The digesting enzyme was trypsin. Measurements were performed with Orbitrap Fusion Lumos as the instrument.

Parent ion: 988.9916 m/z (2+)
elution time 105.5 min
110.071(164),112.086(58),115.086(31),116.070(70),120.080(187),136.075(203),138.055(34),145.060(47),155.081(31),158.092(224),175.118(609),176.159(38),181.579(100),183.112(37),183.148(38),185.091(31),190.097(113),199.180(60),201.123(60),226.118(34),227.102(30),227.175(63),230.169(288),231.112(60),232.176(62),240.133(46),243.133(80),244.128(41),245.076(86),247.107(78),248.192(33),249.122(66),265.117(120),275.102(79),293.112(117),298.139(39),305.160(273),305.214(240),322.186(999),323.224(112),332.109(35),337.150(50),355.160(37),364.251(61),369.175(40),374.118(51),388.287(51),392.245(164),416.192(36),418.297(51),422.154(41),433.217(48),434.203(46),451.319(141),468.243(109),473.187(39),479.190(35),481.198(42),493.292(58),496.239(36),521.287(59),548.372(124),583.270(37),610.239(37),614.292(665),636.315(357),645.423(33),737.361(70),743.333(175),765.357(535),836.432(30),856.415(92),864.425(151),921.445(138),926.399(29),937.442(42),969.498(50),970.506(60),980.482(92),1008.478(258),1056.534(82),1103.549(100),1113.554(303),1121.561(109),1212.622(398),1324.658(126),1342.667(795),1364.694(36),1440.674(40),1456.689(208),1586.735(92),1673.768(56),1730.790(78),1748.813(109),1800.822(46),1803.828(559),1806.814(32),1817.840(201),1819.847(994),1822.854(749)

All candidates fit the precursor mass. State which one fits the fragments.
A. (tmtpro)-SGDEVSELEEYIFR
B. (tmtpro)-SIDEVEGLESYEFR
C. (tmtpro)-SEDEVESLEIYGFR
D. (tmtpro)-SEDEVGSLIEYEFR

The answer is (tmtpro)-SEDEVGSLIEYEFR, option D.

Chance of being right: 99%
Annotation: {"R-NH3 immonium": 112.09, "F immonium": 120.08, "Y immonium": 136.08, "int(GS)": 145.06, "y1-NH3": 158.09, "y1": 175.12, "int(SL-H2O)": 183.11, "int(LI-CO)": 199.18, "int(SL)": 201.12, "int(VGS-H2O)": 226.12, "int(LI)": 227.18, "int(IE)": 243.13, "int(VGS)": 244.13, "int(ED)": 245.08, "int(EY-CO)": 265.12, "int(EY-H2O)": 275.10, "int(EY)": 293.11, "y2-NH3": 305.16, "whole tag": 305.21, "y2": 322.19, "a1": 364.25, "int(EDE)": 374.12, "b1": 392.25, "int(EYE)": 422.15, "y3-H2O": 433.22, "y3-NH3": 434.20, "int(EDEV)": 473.19, "a2": 493.29, "b2": 521.29, "y4": 614.29, "b3": 636.32, "a4": 737.36, "y5": 743.33, "b4": 765.36, "a5": 836.43, "y6": 856.42, "b5": 864.43, "b6": 921.45, "y7": 969.50, "y7 13C": 970.51, "precursor-NH3 2+": 980.48, "b7": 1008.48, "y8": 1056.53, "b8-H2O": 1103.55, "y9": 1113.55, "b8": 1121.56, "y10": 1212.62, "y12": 1456.69}